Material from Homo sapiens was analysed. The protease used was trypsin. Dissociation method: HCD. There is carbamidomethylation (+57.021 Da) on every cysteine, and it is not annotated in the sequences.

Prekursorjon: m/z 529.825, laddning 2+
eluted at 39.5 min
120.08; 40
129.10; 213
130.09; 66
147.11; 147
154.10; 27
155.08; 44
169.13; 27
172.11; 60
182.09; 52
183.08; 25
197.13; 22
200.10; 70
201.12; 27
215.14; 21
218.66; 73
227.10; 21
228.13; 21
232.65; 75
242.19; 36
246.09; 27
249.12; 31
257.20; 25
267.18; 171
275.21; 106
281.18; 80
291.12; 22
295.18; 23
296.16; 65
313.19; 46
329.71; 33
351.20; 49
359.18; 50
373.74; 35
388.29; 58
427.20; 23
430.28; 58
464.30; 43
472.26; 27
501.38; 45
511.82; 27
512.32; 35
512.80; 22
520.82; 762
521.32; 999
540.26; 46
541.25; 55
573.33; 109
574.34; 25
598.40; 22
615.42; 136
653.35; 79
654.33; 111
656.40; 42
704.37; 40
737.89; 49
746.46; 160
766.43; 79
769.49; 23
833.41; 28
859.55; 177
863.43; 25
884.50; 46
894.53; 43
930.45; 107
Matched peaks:
y1 +K 147.11
y2 +K 275.21
y3 +L 388.29
y4 +I 501.38
y5 +N 615.42
y6 +M 746.46
y6 2+ 373.74
y7 +L 859.55
y7 2+ 430.28
b2 +QA 200.10
b3 +L 313.19
y1-H2O 129.10
y1-NH3 130.09
y2-H2O 257.20
y5-NH3 598.40
b2-H2O 182.09
b2-NH3 183.08
b3-H2O 295.18
b3-NH3 296.16
b4-NH3 427.20
b5-H2O 540.26
b5-NH3 541.25
b6-H2O 653.35
b6-NH3 654.33
b7-H2O 766.43
b8-H2O 894.53
a2 172.11
p-H2O 2+ 520.82
p-NH3 2+ 521.32
internal NI 228.13
internal LK 242.19
internal MN 246.09
internal LMN 359.18
internal LMNI 472.26
Interpretation: QALMNILKK
Conf.: high
Elemental formula: C47H87N13O12S
Explained intensity: 74%
Cleavages seen: 7 of 8
Organism: Homo sapiens
Measured neutral mass: 1057.635 Da
Residues whose order the peaks leave open: Q1-A2